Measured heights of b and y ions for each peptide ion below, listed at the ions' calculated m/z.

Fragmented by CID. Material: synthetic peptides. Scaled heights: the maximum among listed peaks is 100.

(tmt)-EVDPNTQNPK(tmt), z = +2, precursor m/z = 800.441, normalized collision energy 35
359.213 9 <b(1)>
376.276 5 <y(1)>
458.281 6 <b(2)>
473.328 26 <y(2)>
573.308 100 <b(3)>
587.371 7 <y(3)>
670.361 2 <b(4)>
715.430 4 <y(4)>
784.404 7 <b(5)>
816.478 2 <y(5)>
885.452 2 <b(6)>
1013.510 5 <b(7)>
1027.573 86 <y(7)>
1127.553 14 <b(8)>
1142.600 7 <y(8)>
1241.669 5 <y(9)>

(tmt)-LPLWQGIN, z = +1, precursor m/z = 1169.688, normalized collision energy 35
343.254 6 <b(1)>
431.225 1 <y(4)>
440.307 3 <b(2)>
553.391 15 <b(3)>
617.304 3 <y(5)>
739.470 25 <b(4)>
827.441 48 <y(7)>
867.529 43 <b(5)>
924.550 32 <b(6)>
1037.635 100 <b(7)>

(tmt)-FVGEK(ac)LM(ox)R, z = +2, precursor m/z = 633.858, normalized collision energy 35
322.154 1 <y(2)>
367.697 1 <y(5)++>
377.239 59 <b(1)>
416.742 21 <b(5)++>
435.238 2 <y(3)>
445.742 1 <y(7)++>
473.284 9 <b(6)++>
476.307 58 <b(2)>
533.328 17 <b(3)>
546.802 5 <b(7)++>
605.344 67 <y(4)>
662.371 100 <b(4)>
734.387 11 <y(5)>
791.408 47 <y(6)>
832.477 53 <b(5)>
890.476 53 <y(7)>
945.561 56 <b(6)>
1092.596 24 <b(7)>

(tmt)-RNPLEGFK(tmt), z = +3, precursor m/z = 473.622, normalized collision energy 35
188.642 3 <y(1)++>
193.639 9 <b(1)++>
250.661 24 <b(2)++>
262.176 5 <y(2)++>
290.686 10 <y(3)++>
299.187 9 <b(3)++>
355.729 26 <b(4)++>
376.276 58 <y(1)>
386.271 11 <b(1)>
411.750 2 <y(5)++>
420.250 90 <b(5)++>
448.761 17 <b(6)++>
460.276 8 <y(6)++>
500.314 6 <b(2)>
517.298 2 <y(7)++>
522.295 8 <b(7)++>
523.344 20 <y(2)>
580.366 100 <y(3)>
597.367 2 <b(3)>
709.408 50 <y(4)>
710.451 23 <b(4)>
822.492 6 <y(5)>
839.494 4 <b(5)>
896.515 2 <b(6)>
919.545 18 <y(6)>
1033.588 2 <y(7)>
1043.583 2 <b(7)>